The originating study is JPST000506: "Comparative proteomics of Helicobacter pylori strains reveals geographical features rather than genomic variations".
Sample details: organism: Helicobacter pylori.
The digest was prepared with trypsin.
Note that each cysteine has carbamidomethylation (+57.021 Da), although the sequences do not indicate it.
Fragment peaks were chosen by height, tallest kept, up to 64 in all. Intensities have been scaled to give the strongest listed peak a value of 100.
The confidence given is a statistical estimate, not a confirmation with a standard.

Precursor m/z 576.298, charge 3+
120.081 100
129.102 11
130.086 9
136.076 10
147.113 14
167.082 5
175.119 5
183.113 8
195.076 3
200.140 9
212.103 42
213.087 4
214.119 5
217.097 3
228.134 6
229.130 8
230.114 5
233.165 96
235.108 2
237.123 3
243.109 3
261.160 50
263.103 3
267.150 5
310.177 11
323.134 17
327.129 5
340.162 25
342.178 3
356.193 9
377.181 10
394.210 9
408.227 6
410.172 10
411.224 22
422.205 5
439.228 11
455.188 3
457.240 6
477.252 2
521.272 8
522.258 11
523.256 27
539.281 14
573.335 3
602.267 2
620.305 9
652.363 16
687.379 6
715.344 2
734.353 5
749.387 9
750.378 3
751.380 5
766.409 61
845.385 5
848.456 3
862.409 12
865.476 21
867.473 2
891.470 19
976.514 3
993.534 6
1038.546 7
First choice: LFFDPNQVNLQTYK
Conf.: very high, 99%
Modified residues: none | Chemical formula: C81H119N19O23 | Theoretical neutral mass: 1725.8726 Da | Backbone bonds with an ion: 12 of 13 | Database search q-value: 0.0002 | Species: Helicobacter pylori | Order not shown by the fragments: L1-F2
Fragment ions: 120.081 is immonium F; 129.102 is y1-H2O; 130.086 is y1-NH3; 136.076 is immonium Y; 147.113 is y1; 200.140 is int. QV-CO; 212.103 is int. PN; 213.087 is int. DP; 214.119 is int. VN; 228.134 is int. QV; 230.114 is int. QT; 233.165 is a2; 235.108 is int. FD-CO; 243.109 is int. NQ; 261.160 is b2; 263.103 is int. FD; 310.177 is y2; 327.129 is int. DPN; 340.162 is int. PNQ; 342.178 is int. NQV; 356.193 is int. NLQ; 408.227 is b3; 410.172 is int. FFD; 411.224 is y3; 439.228 is int. PNQV; 455.188 is int. DPNQ; 457.240 is int. NLQT; 521.272 is y4-H2O; 522.258 is y4-NH3; 523.256 is b4; 539.281 is y4; 620.305 is b5; 652.363 is y5; 734.353 is b6; 749.387 is y6-NH3; 750.378 is y6-NH3 M+1; 766.409 is y6; 845.385 is b7-NH3; 848.456 is y7-NH3; 862.409 is b7; 865.476 is y7; 976.514 is y8-NH3; 993.534 is y8
Probably mixed in: IFGFNALVDR (2+), giving 175.119 is y1; 573.335 is y5; 687.379 is y6; 891.470 is y8; 1038.546 is y9